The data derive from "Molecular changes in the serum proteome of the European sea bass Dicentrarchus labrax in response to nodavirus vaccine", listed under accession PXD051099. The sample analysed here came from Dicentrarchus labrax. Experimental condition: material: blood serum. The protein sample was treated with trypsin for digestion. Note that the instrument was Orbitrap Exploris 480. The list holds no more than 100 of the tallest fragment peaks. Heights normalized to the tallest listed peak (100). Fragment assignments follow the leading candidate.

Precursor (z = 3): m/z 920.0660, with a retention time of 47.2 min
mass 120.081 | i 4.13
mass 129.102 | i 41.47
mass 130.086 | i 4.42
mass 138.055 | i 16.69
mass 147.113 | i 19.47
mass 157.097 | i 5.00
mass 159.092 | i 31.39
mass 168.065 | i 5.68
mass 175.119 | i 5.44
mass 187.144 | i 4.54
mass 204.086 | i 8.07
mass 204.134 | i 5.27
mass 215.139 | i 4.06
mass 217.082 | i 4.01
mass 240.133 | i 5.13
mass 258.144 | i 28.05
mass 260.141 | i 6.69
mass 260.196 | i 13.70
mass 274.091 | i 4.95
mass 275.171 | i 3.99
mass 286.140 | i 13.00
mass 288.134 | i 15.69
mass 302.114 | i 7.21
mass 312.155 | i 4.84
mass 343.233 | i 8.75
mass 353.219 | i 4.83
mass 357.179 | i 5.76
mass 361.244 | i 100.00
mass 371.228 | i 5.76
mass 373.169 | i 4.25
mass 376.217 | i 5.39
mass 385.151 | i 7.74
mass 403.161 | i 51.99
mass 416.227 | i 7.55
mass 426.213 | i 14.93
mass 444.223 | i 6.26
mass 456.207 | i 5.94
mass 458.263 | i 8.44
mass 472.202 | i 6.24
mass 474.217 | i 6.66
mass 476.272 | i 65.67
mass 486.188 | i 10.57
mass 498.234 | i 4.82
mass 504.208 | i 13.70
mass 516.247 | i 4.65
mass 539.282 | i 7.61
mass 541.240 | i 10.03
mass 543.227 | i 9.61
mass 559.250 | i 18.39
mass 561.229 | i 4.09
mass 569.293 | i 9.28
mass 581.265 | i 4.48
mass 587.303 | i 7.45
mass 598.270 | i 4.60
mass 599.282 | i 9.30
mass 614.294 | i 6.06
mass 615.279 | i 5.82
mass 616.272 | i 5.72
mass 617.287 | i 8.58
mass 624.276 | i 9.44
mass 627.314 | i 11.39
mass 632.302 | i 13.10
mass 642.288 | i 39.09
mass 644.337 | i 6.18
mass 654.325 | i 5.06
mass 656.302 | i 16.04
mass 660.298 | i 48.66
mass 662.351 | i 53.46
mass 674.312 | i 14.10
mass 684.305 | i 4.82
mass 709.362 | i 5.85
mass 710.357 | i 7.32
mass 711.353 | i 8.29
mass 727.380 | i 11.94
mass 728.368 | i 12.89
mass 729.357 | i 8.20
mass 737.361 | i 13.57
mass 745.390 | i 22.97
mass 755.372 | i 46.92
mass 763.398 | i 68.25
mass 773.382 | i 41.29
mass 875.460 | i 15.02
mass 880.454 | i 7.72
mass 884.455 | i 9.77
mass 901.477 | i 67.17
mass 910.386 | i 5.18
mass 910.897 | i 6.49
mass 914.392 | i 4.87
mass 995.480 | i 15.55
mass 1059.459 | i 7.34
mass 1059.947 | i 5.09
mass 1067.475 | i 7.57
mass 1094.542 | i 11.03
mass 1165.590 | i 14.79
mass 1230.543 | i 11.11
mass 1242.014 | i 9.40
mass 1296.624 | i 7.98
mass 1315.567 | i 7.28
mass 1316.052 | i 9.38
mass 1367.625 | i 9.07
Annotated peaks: y1 +R 175.119, y5 709.362, y8 +NED 1067.475, y9 +Y 1230.543, y10 +H 1367.625, y10^2 684.305, y16^2 1059.459, y19^2 +SYD 1242.014, y20^2 +F 1315.567, b5-NH3 624.276, prec-NH3^3 914.392, imm F 120.081
Matches: {"KFSYDSFC(+57.02)ENLHYNEDEKNYR": "90%"}
Mods: carbamidomethylation on C8
Elemental formula: C121H168N32O41S
Monoisotopic mass: 2757.1765 Da
Mass error: -0.1 ppm
Matched intensity: 6%
Bonds covered: 8 of 20
Protein match: MACPF domain-containing protein (A0A8C4EN75)
Neutral mass: 2757.176 Da
Residues whose order the peaks leave open: S3-D5, S6-L11, N14-D16, E17-Y20